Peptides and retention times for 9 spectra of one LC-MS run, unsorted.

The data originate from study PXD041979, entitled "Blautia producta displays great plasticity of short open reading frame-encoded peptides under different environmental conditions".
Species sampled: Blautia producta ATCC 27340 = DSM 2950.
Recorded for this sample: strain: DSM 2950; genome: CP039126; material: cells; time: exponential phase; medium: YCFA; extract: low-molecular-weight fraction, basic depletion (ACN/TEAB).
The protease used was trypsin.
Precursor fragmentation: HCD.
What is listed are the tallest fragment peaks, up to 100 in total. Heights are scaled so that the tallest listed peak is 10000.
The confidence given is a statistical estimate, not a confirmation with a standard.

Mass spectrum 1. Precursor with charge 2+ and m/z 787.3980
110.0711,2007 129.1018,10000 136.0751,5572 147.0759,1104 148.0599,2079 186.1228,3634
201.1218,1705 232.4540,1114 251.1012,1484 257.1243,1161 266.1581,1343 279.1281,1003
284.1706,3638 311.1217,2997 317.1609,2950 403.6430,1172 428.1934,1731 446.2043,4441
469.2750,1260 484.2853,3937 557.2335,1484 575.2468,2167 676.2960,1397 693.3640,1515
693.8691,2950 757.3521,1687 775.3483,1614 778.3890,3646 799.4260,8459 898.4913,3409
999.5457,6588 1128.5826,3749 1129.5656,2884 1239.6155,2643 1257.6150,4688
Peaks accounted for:
* 129.10 = y1-H2O
* 799.43 = y7
* 999.55 = y9
* 1257.62 = y11
* 446.20 = b4
* 484.29 = y4
* 1128.58 = y10
* 778.39 = precursor-H2O 2+
* 284.17 = y2
* 186.12 = int. GK
* 898.49 = y8
* 317.16 = b3
* 1239.62 = y11-H2O
* 575.25 = b5
* 110.07 = imm H
* 428.19 = b4-H2O
* 201.12 = int. TV
* 757.35 = b7-H2O
* 693.36 = y12 2+
* 557.23 = b5-H2O
* 676.30 = b6
* 266.16 = y2-H2O
Interpretation: MGKEETVSLDSLHK
P(correct): 0.99
Recorded at 41.7 min

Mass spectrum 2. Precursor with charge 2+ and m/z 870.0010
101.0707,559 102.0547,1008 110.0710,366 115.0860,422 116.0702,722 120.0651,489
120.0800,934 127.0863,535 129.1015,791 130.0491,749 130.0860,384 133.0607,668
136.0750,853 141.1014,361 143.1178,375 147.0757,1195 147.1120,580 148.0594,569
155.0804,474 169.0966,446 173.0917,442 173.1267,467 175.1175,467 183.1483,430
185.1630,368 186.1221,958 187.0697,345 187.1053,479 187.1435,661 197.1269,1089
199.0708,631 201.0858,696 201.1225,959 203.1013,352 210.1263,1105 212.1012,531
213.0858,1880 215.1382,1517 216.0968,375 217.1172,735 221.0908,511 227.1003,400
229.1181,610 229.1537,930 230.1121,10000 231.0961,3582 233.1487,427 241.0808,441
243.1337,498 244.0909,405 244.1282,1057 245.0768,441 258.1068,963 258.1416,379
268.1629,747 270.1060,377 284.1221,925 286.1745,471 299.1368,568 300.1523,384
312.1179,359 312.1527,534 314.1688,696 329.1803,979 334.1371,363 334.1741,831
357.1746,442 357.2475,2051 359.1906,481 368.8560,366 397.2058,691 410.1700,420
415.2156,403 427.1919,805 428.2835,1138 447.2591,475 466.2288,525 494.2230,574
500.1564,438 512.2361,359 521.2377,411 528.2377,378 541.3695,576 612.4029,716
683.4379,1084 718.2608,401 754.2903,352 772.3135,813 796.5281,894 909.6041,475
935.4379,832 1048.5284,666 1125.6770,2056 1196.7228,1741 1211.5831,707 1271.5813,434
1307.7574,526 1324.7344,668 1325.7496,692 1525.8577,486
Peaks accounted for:
* 1125.68 = y11
* 357.25 = y3
* 1196.72 = y12
* 215.14 = b2
* 428.28 = y4
* 197.13 = b2-H2O
* 683.44 = y7
* 102.05 = imm E
* 796.53 = y8
* 129.10 = y1-H2O
* 268.16 = b3-H2O
* 612.40 = y6
* 397.21 = b4-H2O
* 187.14 = a2
* 147.11 = y1
* 541.37 = y5
* 101.07 = imm Q
* 1307.76 = y13-NH3
* 909.60 = y9
* 286.17 = b3
* 415.22 = b4
* 130.09 = y1-NH3
Interpretation: ITAEQASELLAALAPLK
P(correct): 0.99
Recorded at 127.9 min

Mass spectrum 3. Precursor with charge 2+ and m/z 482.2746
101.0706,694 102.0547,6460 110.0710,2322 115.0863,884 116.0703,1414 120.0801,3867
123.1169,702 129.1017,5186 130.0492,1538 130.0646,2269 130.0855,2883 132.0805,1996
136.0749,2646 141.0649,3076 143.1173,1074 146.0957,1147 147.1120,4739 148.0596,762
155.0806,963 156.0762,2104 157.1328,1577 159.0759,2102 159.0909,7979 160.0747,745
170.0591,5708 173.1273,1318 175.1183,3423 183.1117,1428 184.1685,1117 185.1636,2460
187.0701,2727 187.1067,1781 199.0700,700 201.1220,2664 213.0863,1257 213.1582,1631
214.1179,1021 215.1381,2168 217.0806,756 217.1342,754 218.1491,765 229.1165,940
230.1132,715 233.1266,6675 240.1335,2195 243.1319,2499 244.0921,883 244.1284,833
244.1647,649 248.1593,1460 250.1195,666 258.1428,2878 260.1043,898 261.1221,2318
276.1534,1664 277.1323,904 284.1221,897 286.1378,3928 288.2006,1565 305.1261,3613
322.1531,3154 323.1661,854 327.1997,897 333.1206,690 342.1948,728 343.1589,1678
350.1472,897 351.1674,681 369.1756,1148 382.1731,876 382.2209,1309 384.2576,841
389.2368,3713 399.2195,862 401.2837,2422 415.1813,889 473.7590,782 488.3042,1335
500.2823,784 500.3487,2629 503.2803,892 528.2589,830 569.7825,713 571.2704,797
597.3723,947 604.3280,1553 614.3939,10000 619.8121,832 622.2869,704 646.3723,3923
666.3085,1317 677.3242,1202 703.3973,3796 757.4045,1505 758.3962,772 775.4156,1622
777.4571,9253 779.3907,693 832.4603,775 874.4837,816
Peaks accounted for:
* 614.39 = y5
* 777.46 = y6
* 159.09 = imm W
* 175.12 = y1
* 322.15 = a2
* 136.07 = imm Y
* 500.35 = y4
* 401.28 = y3
* 288.20 = y2
* 597.37 = y5-NH3
* 327.20 = int. NVL
* 350.15 = b2
* 384.26 = y3-NH3
* 473.76 = precursor-NH3 2+
Interpretation: WYNVLLR
P(correct): 0.99
Recorded at 79.1 min

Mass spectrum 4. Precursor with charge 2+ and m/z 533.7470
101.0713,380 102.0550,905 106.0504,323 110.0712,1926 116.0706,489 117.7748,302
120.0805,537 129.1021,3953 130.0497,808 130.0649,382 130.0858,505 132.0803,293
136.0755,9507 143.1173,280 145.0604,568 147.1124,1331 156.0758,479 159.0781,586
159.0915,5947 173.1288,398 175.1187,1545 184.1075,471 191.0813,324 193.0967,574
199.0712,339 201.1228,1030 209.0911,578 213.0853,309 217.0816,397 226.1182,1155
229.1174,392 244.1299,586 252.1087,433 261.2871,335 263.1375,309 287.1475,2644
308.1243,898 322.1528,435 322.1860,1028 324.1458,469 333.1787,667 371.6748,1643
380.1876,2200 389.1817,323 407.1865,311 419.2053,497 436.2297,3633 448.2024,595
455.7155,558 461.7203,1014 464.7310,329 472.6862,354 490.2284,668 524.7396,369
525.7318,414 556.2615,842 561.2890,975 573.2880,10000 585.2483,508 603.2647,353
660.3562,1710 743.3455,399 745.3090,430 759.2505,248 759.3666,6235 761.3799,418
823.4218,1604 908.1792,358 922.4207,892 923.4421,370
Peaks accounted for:
* 573.29 = y4
* 136.08 = imm Y
* 759.37 = y5
* 159.09 = imm W
* 436.23 = y3
* 287.15 = y4 2+
* 380.19 = y5 2+
* 110.07 = imm H
* 371.67 = y5-NH3 2+
* 175.12 = y1
* 322.19 = y2
* 461.72 = y6 2+
* 308.12 = b3
* 556.26 = y4-NH3
* 490.23 = y7 2+
* 145.06 = b2
* 120.08 = imm F
* 419.21 = y3-NH3
* 324.15 = int. WH
* 252.11 = int. HN
* 745.31 = b6
* 524.74 = precursor-H2O 2+
Interpretation: SGYWHNFR
P(correct): 0.99
Recorded at 40.0 min

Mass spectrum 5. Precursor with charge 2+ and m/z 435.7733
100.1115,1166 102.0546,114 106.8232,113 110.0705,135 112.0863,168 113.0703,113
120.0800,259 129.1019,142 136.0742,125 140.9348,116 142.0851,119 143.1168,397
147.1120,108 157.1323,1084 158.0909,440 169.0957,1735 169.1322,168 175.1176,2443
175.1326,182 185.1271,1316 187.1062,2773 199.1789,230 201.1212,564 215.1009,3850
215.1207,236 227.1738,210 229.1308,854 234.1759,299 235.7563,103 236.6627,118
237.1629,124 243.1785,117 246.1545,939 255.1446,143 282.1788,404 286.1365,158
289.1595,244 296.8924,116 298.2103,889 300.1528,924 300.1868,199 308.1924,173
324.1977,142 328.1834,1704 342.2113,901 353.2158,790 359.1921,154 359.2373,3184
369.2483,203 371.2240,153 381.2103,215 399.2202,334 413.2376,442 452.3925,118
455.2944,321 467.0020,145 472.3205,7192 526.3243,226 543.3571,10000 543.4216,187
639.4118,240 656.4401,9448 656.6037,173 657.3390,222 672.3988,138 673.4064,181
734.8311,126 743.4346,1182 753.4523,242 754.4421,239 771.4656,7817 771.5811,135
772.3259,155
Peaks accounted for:
* 543.36 = y5
* 656.44 = y6
* 771.47 = y7
* 472.32 = y4
* 215.10 = b2
* 359.24 = y3
* 187.11 = a2
* 175.12 = y1
* 328.18 = b3
* 185.13 = int. LA
* 157.13 = int. LA-CO
* 246.15 = y2
* 300.15 = int. DLA
* 342.21 = y3-NH3
* 298.21 = int. LAI
* 229.13 = y2-NH3
* 413.24 = int. DLAI
* 158.09 = y1-NH3
* 399.22 = b4
* 455.29 = y4-NH3
* 753.45 = y7-H2O
* 639.41 = y6-NH3
* 754.44 = y7-NH3
* 199.18 = int. IL-CO
* 381.21 = b4-H2O
* 227.17 = int. IL
* 369.25 = int. AILA
* 300.19 = a3
* 112.09 = imm R-NH3
* 371.22 = a4
* 236.66 = y4 2+
Interpretation: VDLAILAR
P(correct): 0.99
Recorded at 77.6 min

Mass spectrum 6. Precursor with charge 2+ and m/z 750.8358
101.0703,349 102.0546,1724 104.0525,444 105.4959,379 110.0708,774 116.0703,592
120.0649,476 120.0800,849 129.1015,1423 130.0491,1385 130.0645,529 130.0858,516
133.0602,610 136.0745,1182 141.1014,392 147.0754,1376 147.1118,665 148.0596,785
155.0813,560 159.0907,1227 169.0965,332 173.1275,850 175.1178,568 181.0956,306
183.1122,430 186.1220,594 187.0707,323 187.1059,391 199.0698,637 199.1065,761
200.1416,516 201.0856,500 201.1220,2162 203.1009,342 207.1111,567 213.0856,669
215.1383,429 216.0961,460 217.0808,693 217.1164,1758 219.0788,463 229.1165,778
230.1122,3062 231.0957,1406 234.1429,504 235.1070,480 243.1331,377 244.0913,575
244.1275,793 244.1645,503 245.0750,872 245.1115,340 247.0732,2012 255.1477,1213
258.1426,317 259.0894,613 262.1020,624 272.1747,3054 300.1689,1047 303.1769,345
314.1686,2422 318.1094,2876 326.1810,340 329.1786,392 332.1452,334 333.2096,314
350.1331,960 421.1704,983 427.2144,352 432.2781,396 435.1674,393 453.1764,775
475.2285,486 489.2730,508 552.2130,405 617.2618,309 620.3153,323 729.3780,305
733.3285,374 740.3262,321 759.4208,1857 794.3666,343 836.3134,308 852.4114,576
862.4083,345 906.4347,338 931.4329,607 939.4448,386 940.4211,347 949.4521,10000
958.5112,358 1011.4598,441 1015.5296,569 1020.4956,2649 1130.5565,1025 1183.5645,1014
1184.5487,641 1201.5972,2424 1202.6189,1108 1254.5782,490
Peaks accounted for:
* 949.45 = y9
* 318.11 = b3
* 1020.50 = y10
* 247.07 = b2
* 136.07 = imm Y
* 1183.56 = y11
* 421.17 = int. DAYA
* 350.13 = int. DAY
* 244.13 = int. SVG
* 931.43 = y9-H2O
* 852.41 = y8
* 175.12 = y1
* 489.27 = y5
* 1254.58 = y12
* 475.23 = y9 2+
* 219.08 = a2
* 104.05 = imm M
* 552.21 = b5
* 303.18 = y3
* 620.32 = y6
Interpretation: MDAYAPTMMSVGAR
P(correct): 0.99
Recorded at 75.7 min

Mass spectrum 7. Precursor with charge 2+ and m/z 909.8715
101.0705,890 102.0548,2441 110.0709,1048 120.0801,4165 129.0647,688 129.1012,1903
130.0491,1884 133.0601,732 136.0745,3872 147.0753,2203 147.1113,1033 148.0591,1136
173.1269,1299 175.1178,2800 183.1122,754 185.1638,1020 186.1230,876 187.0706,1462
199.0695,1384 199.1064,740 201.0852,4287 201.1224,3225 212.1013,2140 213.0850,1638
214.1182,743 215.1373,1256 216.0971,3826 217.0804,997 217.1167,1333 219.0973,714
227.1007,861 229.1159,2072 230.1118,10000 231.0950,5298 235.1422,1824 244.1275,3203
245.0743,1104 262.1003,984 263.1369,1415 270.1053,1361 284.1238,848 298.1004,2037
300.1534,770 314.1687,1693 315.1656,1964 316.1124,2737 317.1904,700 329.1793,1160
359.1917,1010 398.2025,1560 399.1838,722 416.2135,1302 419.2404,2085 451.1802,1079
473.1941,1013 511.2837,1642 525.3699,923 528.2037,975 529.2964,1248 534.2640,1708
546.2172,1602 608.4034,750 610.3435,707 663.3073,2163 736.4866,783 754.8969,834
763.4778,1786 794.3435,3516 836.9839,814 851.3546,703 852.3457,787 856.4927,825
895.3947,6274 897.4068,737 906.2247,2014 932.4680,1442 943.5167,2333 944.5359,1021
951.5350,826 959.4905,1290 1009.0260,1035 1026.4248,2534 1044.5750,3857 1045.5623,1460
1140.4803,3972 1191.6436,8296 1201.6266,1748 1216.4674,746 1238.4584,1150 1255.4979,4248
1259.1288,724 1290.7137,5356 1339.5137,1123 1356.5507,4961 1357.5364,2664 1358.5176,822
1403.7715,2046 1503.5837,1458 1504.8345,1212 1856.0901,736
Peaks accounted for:
* 895.39 = y7
* 1356.55 = y11
* 1255.50 = y10
* 120.08 = imm F
* 1140.48 = y9
* 794.34 = y6
* 175.12 = y1
* 316.11 = b3
* 1026.42 = y8
* 102.05 = a1
* 663.31 = y5
* 419.24 = y3
* 298.10 = b3-H2O
* 534.26 = y4
* 546.22 = b5-H2O
* 187.07 = b2
* 1238.46 = y10-NH3
* 1339.51 = y11-NH3
Interpretation: EGEFTDNMTMEDMIR
P(correct): 0.99
Recorded at 96.1 min

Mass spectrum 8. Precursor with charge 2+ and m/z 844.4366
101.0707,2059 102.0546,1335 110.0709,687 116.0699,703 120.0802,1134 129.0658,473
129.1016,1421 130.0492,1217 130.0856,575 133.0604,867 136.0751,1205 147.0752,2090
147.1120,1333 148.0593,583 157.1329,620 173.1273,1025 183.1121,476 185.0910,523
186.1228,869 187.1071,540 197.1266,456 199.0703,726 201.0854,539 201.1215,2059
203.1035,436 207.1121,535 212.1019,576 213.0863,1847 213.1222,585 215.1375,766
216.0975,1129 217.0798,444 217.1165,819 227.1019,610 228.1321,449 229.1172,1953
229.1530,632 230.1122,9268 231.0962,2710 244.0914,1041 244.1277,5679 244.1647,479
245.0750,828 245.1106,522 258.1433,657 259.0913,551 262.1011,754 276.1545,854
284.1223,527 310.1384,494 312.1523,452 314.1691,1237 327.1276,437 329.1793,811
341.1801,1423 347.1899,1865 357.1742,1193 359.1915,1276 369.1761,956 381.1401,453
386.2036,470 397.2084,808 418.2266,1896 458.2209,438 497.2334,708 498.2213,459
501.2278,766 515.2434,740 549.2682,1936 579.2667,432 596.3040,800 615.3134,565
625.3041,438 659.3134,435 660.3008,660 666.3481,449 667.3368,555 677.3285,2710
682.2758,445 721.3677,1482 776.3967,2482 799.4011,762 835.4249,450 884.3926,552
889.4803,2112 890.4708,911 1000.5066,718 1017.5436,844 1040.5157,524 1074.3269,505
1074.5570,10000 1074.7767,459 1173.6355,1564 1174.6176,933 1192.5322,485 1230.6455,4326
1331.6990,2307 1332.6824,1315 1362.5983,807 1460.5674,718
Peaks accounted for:
* 1074.56 = y10
* 230.11 = int. QT
* 1230.65 = y12
* 677.33 = y6
* 776.40 = y7
* 1331.70 = y13
* 889.48 = y8
* 101.07 = imm Q
* 201.12 = a2
* 229.12 = b2
* 549.27 = y5
* 418.23 = y4
* 347.19 = y3
* 1173.64 = y11
* 721.37 = y14-H2O 2+
* 129.10 = y1-H2O
* 102.05 = imm E
* 147.11 = y1
* 357.17 = b3
* 216.10 = int. DQ-CO
* 244.09 = int. DQ
* 276.15 = y2
* 1017.54 = y9
* 329.18 = a3
* 596.30 = b6-H2O
* 799.40 = b8
* 515.24 = b5
* 1000.51 = y9-NH3
* 497.23 = b5-H2O
* 660.30 = y6-NH3
* 258.14 = y2-H2O
* 212.10 = int. QT-H2O
* 130.09 = y1-NH3
* 201.09 = int. AE
* 386.20 = int. QTGV
* 498.22 = b5-NH3
* 835.42 = precursor-H2O 2+
* 228.13 = int. VQ
* 666.35 = y13 2+
* 458.22 = b4
* 659.31 = y6-H2O
Interpretation: LDQTGVGQLVQMAAEK
P(correct): 0.99
Recorded at 92.0 min

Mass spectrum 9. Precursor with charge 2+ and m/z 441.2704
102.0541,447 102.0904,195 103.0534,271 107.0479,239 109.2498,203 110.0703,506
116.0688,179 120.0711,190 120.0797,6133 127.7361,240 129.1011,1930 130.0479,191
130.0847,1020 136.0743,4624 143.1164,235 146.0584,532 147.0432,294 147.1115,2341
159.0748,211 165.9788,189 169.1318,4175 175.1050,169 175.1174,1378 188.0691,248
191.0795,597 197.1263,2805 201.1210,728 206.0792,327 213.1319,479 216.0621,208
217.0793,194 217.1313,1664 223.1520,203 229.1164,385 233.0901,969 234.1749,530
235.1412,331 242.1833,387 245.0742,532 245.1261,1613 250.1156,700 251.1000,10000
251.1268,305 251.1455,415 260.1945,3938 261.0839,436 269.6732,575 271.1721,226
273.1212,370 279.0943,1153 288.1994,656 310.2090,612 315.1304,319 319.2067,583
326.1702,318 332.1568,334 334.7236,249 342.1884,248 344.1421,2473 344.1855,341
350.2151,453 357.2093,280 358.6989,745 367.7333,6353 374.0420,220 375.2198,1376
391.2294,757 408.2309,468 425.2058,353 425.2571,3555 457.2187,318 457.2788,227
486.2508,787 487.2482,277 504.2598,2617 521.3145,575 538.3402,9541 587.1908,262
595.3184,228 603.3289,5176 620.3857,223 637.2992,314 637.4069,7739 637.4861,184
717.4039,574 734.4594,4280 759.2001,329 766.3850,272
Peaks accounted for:
* 538.34 = y4
* 637.41 = y5
* 367.73 = y6 2+
* 120.08 = imm F
* 734.46 = y6
* 169.13 = int. PV-CO
* 425.26 = y3
* 197.13 = int. PV
* 217.13 = a2
* 245.13 = b2
* 175.12 = y1
* 288.20 = y2
* 310.21 = int. PVL
* 319.21 = y5 2+
* 521.31 = y4-NH3
* 269.67 = y4 2+
* 110.07 = imm H
* 408.23 = y3-NH3
* 350.22 = int. VLH
* 251.15 = int. LH
* 457.28 = b4
* 271.17 = y2-NH3
* 620.39 = y5-NH3
* 223.15 = int. LH-CO
Interpretation: FPVLHIR
P(correct): 0.99
Recorded at 54.5 min